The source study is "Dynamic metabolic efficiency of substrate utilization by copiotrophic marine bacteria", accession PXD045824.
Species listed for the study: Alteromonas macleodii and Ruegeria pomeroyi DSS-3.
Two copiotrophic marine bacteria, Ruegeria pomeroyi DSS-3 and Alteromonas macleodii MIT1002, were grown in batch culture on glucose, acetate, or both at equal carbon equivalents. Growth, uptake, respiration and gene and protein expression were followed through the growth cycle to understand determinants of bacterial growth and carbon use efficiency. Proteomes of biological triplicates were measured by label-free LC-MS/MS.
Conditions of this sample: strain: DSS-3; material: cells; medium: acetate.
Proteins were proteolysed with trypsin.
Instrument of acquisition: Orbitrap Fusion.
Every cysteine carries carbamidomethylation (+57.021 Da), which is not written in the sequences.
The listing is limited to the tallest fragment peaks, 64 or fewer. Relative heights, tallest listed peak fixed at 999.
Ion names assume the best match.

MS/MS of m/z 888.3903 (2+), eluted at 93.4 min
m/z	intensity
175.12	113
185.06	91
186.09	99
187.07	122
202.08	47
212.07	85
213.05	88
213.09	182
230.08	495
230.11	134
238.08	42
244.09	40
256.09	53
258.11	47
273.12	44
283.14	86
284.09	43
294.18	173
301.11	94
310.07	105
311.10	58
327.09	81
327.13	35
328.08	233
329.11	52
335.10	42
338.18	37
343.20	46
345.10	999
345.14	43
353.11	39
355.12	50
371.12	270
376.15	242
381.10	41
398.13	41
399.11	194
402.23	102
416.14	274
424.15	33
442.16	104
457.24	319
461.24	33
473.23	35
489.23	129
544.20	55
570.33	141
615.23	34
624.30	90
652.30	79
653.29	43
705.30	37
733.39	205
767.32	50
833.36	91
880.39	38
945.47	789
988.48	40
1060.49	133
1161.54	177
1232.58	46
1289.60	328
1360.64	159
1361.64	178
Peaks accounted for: b3 = 345.10, y7 = 945.47, b2 = 230.08, y11 = 1289.60, y3 = 457.24, b4 = 416.14, internal PDY = 376.15, b3-NH3 = 328.08, y5 = 733.39, b4-NH3 = 399.11, internal DP = 213.09, y12 isotope = 1361.64, y9 = 1161.54, y2 = 294.18, y12 = 1360.64, y4 = 570.33, internal GAT = 230.11, y8 = 1060.49, internal PDYL = 489.23, internal DA = 187.07, internal NDA = 301.11, b2-NH3 = 213.05, b2-H2O = 212.07, b3-H2O = 327.09, b6 = 544.20, a2 = 202.08, internal DAA = 258.11, y10 = 1232.58, internal GATD = 345.14, b4-H2O = 398.13, b7 = 615.23
Candidates, best first:
#1 DNDAAGATDPDYLYFK | 99%
Formula: C79H110N18O29
Monoisotopic mass: 1774.7686 Da
Share of listed intensity explained: 74%
Source protein: Porin domain-containing protein (SPO2289, Q5LR42)
Location: 325-340
Organism: Ruegeria pomeroyi